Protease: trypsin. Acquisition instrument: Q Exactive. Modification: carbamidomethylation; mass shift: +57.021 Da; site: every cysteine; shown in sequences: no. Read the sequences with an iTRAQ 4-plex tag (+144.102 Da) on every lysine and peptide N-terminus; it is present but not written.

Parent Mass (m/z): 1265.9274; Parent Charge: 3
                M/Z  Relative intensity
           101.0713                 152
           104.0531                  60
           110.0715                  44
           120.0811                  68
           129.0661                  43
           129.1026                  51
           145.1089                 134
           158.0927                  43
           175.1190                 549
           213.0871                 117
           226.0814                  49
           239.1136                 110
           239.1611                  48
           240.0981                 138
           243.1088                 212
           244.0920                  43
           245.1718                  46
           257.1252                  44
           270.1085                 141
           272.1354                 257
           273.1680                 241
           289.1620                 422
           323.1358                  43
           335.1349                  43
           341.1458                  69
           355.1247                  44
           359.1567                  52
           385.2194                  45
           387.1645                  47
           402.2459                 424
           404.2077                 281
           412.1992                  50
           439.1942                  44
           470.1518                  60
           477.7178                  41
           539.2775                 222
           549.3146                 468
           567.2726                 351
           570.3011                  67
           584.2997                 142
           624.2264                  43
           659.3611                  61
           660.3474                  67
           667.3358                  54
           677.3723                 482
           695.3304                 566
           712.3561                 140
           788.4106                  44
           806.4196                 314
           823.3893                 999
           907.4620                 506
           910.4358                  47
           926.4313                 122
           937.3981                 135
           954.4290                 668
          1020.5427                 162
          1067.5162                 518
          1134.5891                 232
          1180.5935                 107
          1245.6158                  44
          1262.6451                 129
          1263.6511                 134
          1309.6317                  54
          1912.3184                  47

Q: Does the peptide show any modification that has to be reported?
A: No modifications to list.

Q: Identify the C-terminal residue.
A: That is arginine (R).

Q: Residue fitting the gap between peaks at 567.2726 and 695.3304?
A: The separation is 128.0578, consistent with glutamine (Q) at residue mass 128.0586.

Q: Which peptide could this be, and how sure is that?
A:
  QMYQQMLLEGGVNQEDGPDQQQNLTEQFLNR - very strong

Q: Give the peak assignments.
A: 175.1190 = y1 | 289.1620 = y2 | 402.2459 = y3 | 549.3146 = y4 | 677.3723 = y5 | 806.4196 = y6 | 907.4620 = y7 | 1020.5427 = y8 | 1134.5891 = y9 | 1262.6451 = y10 | 273.1680 = b1 | 404.2077 = b2 | 567.2726 = b3 | 695.3304 = b4 | 823.3893 = b5 | 954.4290 = b6 | 1067.5162 = b7 | 1180.5935 = b8 | 1309.6317 = b9 | 158.0927 = y1-NH3 | 272.1354 = y2-NH3 | 385.2194 = y3-NH3 | 660.3474 = y5-NH3 | 788.4106 = y6-H2O | 1245.6158 = y10-NH3 | 937.3981 = b6-NH3 | 245.1718 = a1 | 539.2775 = a3 | 667.3358 = a4 | 926.4313 = a6 | 213.0871 = internal PD | 243.1088 = internal NQ | 244.0920 = internal DQ | 257.1252 = internal QQ | 270.1085 = internal DGP | 341.1458 = internal PDQ | 359.1567 = internal TEQ | 101.0713 = immonium Q | 104.0531 = immonium M | 120.0811 = immonium F | 145.1089 = whole tag | 1263.6511 = y10 iso1

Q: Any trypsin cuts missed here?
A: None were missed.

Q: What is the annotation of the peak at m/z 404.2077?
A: The annotation at m/z 404.2077 is b2, which stands for the first 2 residues (QM), charge 1+.